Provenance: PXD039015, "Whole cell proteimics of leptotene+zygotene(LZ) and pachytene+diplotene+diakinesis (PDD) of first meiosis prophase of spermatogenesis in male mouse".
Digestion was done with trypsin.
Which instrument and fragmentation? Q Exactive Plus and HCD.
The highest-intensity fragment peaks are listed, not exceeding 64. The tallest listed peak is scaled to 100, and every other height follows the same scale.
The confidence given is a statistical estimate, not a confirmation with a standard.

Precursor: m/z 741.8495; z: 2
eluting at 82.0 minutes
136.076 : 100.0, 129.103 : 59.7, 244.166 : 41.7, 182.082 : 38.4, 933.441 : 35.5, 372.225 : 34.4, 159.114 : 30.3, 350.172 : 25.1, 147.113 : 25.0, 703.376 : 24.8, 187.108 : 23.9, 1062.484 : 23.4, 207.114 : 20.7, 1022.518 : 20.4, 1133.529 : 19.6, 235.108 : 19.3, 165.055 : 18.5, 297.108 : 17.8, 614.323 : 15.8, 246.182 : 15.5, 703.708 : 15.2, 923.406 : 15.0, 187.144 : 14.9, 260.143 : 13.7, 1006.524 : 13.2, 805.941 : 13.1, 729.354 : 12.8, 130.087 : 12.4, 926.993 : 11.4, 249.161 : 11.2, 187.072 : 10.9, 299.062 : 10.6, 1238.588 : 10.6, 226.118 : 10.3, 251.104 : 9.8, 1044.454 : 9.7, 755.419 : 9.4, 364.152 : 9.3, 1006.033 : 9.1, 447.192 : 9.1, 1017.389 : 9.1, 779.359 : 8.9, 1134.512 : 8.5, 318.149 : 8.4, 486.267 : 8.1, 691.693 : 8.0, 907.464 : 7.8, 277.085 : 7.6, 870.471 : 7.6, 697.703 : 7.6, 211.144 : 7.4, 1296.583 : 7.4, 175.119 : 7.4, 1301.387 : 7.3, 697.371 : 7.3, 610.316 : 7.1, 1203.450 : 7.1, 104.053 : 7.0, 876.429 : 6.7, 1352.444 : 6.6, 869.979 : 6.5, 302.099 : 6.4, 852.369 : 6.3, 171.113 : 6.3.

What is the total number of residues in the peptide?
It has 14 residues.

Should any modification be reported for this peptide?
None.

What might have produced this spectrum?
SVYAEGFDGANPQK
P(correct): 99%

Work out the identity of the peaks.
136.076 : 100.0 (Y immonium), 129.103 : 59.7 (y1-H2O), 244.166 : 41.7 (none), 182.082 : 38.4 (none), 933.441 : 35.5 (y9), 372.225 : 34.4 (y3), 159.114 : 30.3 (a2), 350.172 : 25.1 (b3), 147.113 : 25.0 (y1), 703.376 : 24.8 (none), 187.108 : 23.9 (b2), 1062.484 : 23.4 (y10), 207.114 : 20.7 (none), 1022.518 : 20.4 (none), 1133.529 : 19.6 (y11), 235.108 : 19.3 (none), 165.055 : 18.5 (none), 297.108 : 17.8 (none), 614.323 : 15.8 (y6), 246.182 : 15.5 (none), 703.708 : 15.2 (none), 923.406 : 15.0 (none), 187.144 : 14.9 (none), 260.143 : 13.7 (none), 1006.524 : 13.2 (none), 805.941 : 13.1 (none), 729.354 : 12.8 (y7), 130.087 : 12.4 (y1-NH3), 926.993 : 11.4 (none), 249.161 : 11.2 (none), 187.072 : 10.9 (none), 299.062 : 10.6 (none), 1238.588 : 10.6 (none), 226.118 : 10.3 (none), 251.104 : 9.8 (none), 1044.454 : 9.7 (none), 755.419 : 9.4 (none), 364.152 : 9.3 (internal YAE), 1006.033 : 9.1 (none), 447.192 : 9.1 (none), 1017.389 : 9.1 (none), 779.359 : 8.9 (none), 1134.512 : 8.5 (none), 318.149 : 8.4 (none), 486.267 : 8.1 (y4), 691.693 : 8.0 (none), 907.464 : 7.8 (none), 277.085 : 7.6 (none), 870.471 : 7.6 (none), 697.703 : 7.6 (none), 211.144 : 7.4 (none), 1296.583 : 7.4 (y12), 175.119 : 7.4 (none), 1301.387 : 7.3 (none), 697.371 : 7.3 (none), 610.316 : 7.1 (none), 1203.450 : 7.1 (none), 104.053 : 7.0 (none), 876.429 : 6.7 (y8), 1352.444 : 6.6 (none), 869.979 : 6.5 (none), 302.099 : 6.4 (none), 852.369 : 6.3 (none), 171.113 : 6.3 (none).